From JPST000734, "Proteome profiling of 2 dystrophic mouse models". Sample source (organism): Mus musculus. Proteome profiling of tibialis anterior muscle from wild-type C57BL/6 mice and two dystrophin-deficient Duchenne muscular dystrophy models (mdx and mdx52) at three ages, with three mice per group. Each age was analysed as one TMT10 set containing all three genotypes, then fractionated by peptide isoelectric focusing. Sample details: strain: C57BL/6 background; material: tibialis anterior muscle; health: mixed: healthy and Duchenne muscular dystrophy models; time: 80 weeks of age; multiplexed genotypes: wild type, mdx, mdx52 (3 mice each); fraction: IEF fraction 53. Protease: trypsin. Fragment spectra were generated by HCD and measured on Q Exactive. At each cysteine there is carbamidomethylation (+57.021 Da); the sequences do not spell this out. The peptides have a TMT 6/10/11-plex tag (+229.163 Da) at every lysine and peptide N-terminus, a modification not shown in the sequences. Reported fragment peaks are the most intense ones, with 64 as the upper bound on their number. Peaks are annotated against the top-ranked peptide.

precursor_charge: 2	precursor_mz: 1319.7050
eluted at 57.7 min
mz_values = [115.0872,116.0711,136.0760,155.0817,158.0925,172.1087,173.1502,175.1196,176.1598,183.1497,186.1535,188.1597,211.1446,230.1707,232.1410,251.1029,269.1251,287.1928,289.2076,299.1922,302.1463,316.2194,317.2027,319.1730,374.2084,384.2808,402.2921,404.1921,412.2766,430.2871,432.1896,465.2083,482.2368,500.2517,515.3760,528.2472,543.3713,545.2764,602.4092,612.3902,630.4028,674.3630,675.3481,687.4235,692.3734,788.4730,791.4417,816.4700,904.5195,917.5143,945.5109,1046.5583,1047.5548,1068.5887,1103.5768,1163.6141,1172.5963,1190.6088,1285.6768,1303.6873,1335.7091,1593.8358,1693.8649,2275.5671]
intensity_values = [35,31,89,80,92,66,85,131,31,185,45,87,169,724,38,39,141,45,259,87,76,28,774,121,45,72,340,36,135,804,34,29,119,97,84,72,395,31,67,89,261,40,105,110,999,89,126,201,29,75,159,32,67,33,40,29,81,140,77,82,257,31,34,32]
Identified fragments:
175.1196: y1
232.1410: y2
319.1730: y3
482.2368: y4
692.3734: y6
791.4417: y7
904.5195: y8
1335.7091: y12
317.2027: b1
430.2871: b2
543.3713: b3
630.4028: b4
687.4235: b5
816.4700: b6
945.5109: b7
1046.5583: b8
1103.5768: b9
1190.6088: b10
1303.6873: b11
158.0925: y1-NH3
302.1463: y3-NH3
465.2083: y4-NH3
674.3630: y6-H2O
675.3481: y6-NH3
1163.6141: y10-H2O
412.2766: b2-H2O
612.3902: b4-H2O
1172.5963: b10-H2O
1285.6768: b11-H2O
289.2076: a1
402.2921: a2
515.3760: a3
602.4092: a4
788.4730: a6
917.5143: a7
155.0817: internal PG
183.1497: internal LP-CO
211.1446: internal LP
251.1029: internal YS
269.1251: internal PGN
374.2084: internal PIY
432.1896: internal PGNY
545.2764: internal PGNYL
136.0760: immonium Y
230.1707: tag ion
Interpretation: SLLSGEETGSLPGNYLVPIYSGR (near certain)
Mods: only the fixed ones
Mass error: +3.8 ppm
Intensity explained: 89%
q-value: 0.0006
Protein match: Myomesin-1 (Myom1, Q62234)
Species: Mus musculus